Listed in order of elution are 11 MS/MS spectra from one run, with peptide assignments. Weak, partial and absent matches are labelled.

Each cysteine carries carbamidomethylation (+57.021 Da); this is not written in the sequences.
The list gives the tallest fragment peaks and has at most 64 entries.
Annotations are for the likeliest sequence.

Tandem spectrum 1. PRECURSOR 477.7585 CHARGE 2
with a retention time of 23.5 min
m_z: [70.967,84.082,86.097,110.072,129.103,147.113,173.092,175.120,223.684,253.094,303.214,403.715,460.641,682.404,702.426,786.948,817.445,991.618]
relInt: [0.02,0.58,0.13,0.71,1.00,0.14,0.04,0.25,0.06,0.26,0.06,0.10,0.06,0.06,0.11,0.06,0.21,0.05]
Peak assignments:
  84.082 K-NH3 immonium
  86.097 L/I immonium
  110.072 H immonium
  175.120 y1
  253.094 b2
  303.214 y2
  702.426 y6
  817.445 y7
ID: HDGQLTKR
Match confidence: 0.90
Next best: HDGQITKR, probability 0.05
Calculated mass: 953.5043 Da
Order not fixed by the main ion series: G3-T6

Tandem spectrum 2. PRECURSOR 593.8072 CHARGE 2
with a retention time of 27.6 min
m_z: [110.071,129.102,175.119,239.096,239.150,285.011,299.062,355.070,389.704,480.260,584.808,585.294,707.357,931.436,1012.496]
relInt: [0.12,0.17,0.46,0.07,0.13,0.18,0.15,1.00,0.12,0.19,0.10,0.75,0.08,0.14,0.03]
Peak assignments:
  110.071 H immonium
  175.119 y1
  239.150 b2-NH3
  389.704 b7++
  480.260 y4
  584.808 parent-H2O++
  585.294 parent-NH3++
  707.357 b6
  931.436 y8
  1012.496 b9
ID: VRNAHEAYAR
Match confidence: 0.90
Calculated mass: 1185.6003 Da
Order not fixed by the main ion series: V1-R2, N3-E6, Y8-A9

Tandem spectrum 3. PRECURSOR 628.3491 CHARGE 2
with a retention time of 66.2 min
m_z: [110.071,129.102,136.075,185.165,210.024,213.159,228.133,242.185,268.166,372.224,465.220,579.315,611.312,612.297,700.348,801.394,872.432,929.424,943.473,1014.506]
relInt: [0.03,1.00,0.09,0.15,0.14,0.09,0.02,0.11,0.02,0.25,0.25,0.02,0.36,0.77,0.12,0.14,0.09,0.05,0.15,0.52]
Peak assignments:
  242.185 b2
  700.348 y5
  801.394 y6
  872.432 y7
  943.473 y8
  1014.506 y9
ID: LKAAATPQWNR
Match confidence: 0.99
Calculated mass: 1254.6833 Da
Order not fixed by the main ion series: L1-K2, P7-R11

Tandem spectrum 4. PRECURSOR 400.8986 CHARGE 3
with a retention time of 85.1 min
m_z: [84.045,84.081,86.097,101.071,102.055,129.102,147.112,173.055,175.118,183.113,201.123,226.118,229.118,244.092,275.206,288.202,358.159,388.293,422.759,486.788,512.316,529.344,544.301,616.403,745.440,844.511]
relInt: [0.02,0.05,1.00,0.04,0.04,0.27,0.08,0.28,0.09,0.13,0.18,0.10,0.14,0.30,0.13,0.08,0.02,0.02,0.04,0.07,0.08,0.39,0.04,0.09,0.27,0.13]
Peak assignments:
  84.045 E-H2O immonium
  84.081 K-NH3 immonium
  86.097 L/I immonium
  102.055 E immonium
  129.102 y1-H2O
  147.112 y1
  173.055 internal DG
  201.123 a2
  229.118 b2
  244.092 internal DGA
  275.206 y2
  358.159 internal VEE
  388.293 y3
  422.759 y7++
  486.788 y9++
  544.301 y10++
  616.403 y5
  745.440 y6
  844.511 y7
ID: LDGAVEEVIKK
Match confidence: 0.99
Calculated mass: 1199.6762 Da
Order not fixed by the main ion series: G3-A4, E7-V8

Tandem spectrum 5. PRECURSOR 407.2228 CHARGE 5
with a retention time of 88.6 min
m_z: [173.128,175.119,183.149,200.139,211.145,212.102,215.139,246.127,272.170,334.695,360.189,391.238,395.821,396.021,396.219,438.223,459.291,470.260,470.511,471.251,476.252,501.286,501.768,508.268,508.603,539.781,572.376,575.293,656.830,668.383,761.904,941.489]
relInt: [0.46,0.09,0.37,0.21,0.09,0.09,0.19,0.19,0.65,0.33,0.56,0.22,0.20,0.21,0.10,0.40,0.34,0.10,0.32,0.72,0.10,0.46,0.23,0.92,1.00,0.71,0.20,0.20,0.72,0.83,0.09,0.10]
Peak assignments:
  175.119 y1
  183.149 internal PL-CO
  211.145 internal PL
  212.102 internal PN
  272.170 y2
  334.695 y7++
  360.189 y10+++
  391.238 y8++
  395.821 y18^5
  396.021 y18^5 13C
  396.219 y18^5 13C2
  438.223 y12+++
  471.251 y9++
  508.268 y14+++
  508.603 y14+++ 13C
  539.781 y10++
  575.293 y11++
  656.830 y12++
  668.383 y7
  761.904 y14++
  941.489 y9
ID: GPNLKPLYAHCLGGGPKPR
Match confidence: 0.99
Calculated mass: 2031.0836 Da
Order not fixed by the main ion series: P2-K5, P6-L7, G13-K17

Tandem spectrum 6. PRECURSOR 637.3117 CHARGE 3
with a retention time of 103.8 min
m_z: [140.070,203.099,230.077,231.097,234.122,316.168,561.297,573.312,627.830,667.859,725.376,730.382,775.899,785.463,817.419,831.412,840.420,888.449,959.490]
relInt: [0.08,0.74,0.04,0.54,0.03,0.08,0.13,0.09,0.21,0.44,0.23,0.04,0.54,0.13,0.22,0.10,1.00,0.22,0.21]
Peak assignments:
  231.097 b2
  561.297 y5
  667.859 y12++
  725.376 y13++
  775.899 y14++
  831.412 y15-H2O++
  840.420 y15++
ID: TEETDGYRAVQVTVGER
Match confidence: 0.90
Calculated mass: 1908.9177 Da
Order not fixed by the main ion series: T1-E2, G6-V12, T13-R17

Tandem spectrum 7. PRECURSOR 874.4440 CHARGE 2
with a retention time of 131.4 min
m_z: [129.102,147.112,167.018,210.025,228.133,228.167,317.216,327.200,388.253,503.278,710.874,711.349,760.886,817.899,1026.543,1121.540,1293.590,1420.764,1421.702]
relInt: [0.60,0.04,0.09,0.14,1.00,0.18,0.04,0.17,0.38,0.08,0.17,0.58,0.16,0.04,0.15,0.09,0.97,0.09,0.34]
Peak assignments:
  129.102 y1-H2O
  147.112 y1
  228.133 b2
  317.216 y3
  327.200 b3
  388.253 y4
  503.278 y5
  711.349 y13++
  760.886 y14++
  817.899 y15++
  1121.540 y10
  1293.590 y12
ID: INVKGDFNDEIDAGLK
Match confidence: 0.50
Next best: INVKGDFNDEIDAGIK, probability 0.50

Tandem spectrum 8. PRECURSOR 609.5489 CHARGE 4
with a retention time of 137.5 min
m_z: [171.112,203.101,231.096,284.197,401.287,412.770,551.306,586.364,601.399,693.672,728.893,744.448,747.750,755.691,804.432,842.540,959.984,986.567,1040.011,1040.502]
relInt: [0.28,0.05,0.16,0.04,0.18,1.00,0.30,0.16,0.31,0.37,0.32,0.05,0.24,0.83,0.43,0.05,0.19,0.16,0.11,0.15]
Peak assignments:
  171.112 b2
  551.306 y9++
  693.672 y17+++
  755.691 y19+++
  959.984 y16++
  1040.011 y17++
ID: AVGECGLDFNRDFSPRPLQEK
Match confidence: 0.60

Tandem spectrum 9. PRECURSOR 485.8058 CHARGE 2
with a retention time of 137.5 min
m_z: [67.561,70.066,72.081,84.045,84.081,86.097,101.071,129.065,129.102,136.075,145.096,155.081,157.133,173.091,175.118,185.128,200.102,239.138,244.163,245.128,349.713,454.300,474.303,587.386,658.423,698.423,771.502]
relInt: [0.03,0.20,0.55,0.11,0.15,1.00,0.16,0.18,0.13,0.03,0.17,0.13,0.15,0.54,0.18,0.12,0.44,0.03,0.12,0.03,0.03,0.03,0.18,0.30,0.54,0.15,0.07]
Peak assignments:
  72.081 V immonium
  86.097 L/I immonium
  101.071 a2
  129.065 b2
  157.133 internal AL-CO
  175.118 y1
  185.128 internal AL
  200.102 b3
  474.303 y4
  587.386 y5
  658.423 y6
  771.502 y7
ID: GAALALSVIR
Match confidence: 0.99
Calculated mass: 969.5971 Da
Order not fixed by the main ion series: G1-A2, S7-I9

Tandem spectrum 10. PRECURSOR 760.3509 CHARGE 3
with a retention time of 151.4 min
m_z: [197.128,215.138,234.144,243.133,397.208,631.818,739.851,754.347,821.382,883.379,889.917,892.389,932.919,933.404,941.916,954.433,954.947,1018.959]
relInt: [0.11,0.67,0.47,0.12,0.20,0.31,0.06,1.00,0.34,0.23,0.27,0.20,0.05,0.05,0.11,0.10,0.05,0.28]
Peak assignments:
  215.138 a2
  234.144 y2
  243.133 b2
  397.208 y3
  631.818 y9++
  739.851 y11++
  754.347 parent-H2O+++
  821.382 y12++
  883.379 b13-H2O++
  889.917 y13++
  892.389 b13++
  932.919 b14-H2O++
  933.404 b14-NH3++
  941.916 b14++
  954.433 y14++
  1018.959 y15++
ID: ELEEHYSEYRFWNVYSK
Match confidence: 0.99
Calculated mass: 2278.0331 Da
Order not fixed by the main ion series: E1-L2, S7-E8, Y9-N13, S16-K17

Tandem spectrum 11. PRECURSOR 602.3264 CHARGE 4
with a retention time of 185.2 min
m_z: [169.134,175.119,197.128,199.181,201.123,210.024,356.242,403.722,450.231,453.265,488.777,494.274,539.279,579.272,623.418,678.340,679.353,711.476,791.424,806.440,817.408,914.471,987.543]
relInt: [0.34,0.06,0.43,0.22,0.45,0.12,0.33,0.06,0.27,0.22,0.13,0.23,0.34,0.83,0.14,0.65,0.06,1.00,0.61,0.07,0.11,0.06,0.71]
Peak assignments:
  169.134 internal PV-CO
  175.119 y1
  197.128 internal PV
  450.231 y4
  494.274 y9++
  539.279 internal PAAAVE
  579.272 y5
  678.340 y6
  791.424 y7
  987.543 y9
ID: TAPAAAVEPVAVAAAEPVLVETSSR
Match confidence: 0.90
Calculated mass: 2405.2802 Da
Order not fixed by the main ion series: T1-E16, P17-V18, T22-S24

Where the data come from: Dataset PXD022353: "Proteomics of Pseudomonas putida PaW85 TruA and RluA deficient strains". The sample material stems from Pseudomonas putida KT2440. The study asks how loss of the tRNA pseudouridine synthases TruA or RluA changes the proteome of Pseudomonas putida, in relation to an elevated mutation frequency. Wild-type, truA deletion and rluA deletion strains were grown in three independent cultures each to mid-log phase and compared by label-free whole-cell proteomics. Enzyme: trypsin. Instrument | LTQ Orbitrap XL.